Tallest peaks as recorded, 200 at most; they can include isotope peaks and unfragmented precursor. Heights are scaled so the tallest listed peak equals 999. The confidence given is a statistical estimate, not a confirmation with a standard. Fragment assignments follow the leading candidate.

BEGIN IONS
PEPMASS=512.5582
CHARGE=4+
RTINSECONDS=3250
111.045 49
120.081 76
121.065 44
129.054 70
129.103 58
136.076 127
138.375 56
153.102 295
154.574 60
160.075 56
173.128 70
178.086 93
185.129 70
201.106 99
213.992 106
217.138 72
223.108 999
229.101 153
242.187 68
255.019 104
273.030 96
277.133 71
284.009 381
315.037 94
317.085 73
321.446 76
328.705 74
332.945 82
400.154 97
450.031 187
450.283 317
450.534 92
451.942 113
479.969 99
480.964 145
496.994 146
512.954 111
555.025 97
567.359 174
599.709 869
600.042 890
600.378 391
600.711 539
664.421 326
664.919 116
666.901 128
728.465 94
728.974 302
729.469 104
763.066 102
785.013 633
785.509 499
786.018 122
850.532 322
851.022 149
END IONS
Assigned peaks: y10++ at 664.42; y11++ +K at 728.47; y12++ +L at 785.01; y13++ +M at 850.53; y13+++ at 567.36; y14+++ +P at 599.71; y14++++ at 450.03; a2 at 223.11; int(PM-CO) at 201.11; int(PM) at 229.10; int(LK) at 242.19; imm F at 120.08; imm Y at 136.08; y14++++ iso1 at 450.28; y14++++ iso2 at 450.53; y14+++ iso1 at 600.04; y14+++ iso2 at 600.38; y14+++ iso3 at 600.71; y10++ iso1 at 664.92; y12++ iso1 at 785.51
Call: SYPMLKLVRLKLWFPR
Certainty: good
Elemental formula: C100H159N25O19S | Theoretical neutral mass: 2046.1965 Da | Precursor error: +3.5 ppm | Share of listed intensity explained: 64% | Backbone bonds with an ion: 5 of 15 | Measured neutral mass: 2046.204 Da

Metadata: Sample species: Homo sapiens. The sample was digested using trypsin. MS/MS fragmentation: HCD.